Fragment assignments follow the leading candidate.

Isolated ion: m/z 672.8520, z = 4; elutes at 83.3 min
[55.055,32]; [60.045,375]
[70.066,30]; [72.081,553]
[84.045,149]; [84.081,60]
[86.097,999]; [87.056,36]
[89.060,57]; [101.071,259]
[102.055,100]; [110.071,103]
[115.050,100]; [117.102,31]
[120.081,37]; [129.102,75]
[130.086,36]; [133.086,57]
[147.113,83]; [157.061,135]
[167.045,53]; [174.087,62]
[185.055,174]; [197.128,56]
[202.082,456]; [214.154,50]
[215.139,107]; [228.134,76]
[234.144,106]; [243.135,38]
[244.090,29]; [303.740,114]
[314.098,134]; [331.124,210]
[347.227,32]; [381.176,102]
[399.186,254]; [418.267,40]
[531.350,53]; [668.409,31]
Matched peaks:
ion	m/z
y1	147.113
y2	234.144
y3	347.227
y4	418.267
y5	531.350
y6	668.409
b2	202.082
b3	331.124
y1-H2O	129.102
y1-NH3	130.086
b2-NH3	185.055
b3-NH3	314.098
a1	60.045
a2	174.087
int(TL-H2O)	197.128
int(TL)	215.139
int(VQ)	228.134
int(EI)	243.135
int(NE)	244.090
V immonium	72.081
E-H2O immonium	84.045
K-NH3 immonium	84.081
L/I immonium	86.097
N immonium	87.056
Q immonium	101.071
E immonium	102.055
H immonium	110.071
Putative peptide: SNEIEEALHDTLVQIADAAHLALSK
Confidence: fairly confident
Elemental formula: C116H190N32O41 | Mass error: +0.8 ppm | Share of listed intensity explained: 81% | Bond coverage: 8 of 24 | Source protein: Cell shape-determining protein MreB (mreB, A0A3F3H0Y8) | Protein positions: 240-264 | Species: Fructobacillus tropaeoli | Precursor neutral mass: 2687.379 Da | Cleavage: one end was not made by the enzyme | Residues the ladder does not order: S1-N2, I4-A19

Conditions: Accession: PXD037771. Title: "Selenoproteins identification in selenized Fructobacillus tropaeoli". Species sampled: Fructobacillus tropaeoli. Sample conditions: strain: CRL 2034; material: cell-free extract; medium: MRSf; time: 24 h growth; extract: size-exclusion chromatography selenium peak fraction, trypsin digest. Peptides were produced with trypsin as the protease. Run on Q Exactive HF, fragmented with HCD.